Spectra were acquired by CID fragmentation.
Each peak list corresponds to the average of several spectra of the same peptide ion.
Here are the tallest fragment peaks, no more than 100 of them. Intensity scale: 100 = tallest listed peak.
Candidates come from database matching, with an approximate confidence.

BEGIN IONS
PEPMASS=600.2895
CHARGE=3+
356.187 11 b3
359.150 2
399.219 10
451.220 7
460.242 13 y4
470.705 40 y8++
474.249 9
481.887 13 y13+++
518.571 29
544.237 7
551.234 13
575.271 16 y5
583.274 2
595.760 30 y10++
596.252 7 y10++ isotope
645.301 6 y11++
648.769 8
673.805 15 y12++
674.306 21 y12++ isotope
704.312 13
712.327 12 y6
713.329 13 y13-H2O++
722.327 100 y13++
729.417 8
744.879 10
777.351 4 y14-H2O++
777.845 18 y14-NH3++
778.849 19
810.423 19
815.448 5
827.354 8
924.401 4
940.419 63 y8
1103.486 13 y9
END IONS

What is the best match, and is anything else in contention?
LNQPGVSYPMHDAVDR
Estimated confidence: confident, 99%